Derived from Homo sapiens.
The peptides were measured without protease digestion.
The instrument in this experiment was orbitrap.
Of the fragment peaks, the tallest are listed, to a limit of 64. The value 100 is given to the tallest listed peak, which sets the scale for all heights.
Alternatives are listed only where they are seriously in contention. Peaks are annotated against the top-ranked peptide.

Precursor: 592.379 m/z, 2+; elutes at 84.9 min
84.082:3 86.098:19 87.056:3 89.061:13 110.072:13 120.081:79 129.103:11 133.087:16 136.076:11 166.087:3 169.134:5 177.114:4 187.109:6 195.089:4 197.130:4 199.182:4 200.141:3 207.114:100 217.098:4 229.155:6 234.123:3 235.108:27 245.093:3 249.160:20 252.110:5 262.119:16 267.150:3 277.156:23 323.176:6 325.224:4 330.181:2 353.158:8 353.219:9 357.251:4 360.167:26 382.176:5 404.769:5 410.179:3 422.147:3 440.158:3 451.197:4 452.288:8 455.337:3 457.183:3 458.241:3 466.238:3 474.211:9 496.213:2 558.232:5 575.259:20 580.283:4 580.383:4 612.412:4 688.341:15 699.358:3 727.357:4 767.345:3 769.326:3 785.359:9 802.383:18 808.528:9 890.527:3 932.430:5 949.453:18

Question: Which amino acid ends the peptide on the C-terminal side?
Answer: Leucine or isoleucine [L/I].

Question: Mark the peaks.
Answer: y2 +PI at 229.155; y3 +K at 357.251; y6 +GVV at 612.412; y8 +PV at 808.528; y8^2 at 404.769; b2 +IY at 277.156; a2 at 249.160; immonium K-17 at 84.082; immonium L/I at 86.098; immonium Y at 136.076

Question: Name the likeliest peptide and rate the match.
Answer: IYVPVGVVKPI
Confidence: 99%
Other possibilities: -

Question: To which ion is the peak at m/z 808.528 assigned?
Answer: Identity of m/z 808.528: y8 - the last 8 residues (PVGVVKPI), charge 1+.

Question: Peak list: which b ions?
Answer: b2.

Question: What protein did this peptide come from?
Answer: Plexin-A1 (PLXNA1, Q9UIW2), residues 715 to 725.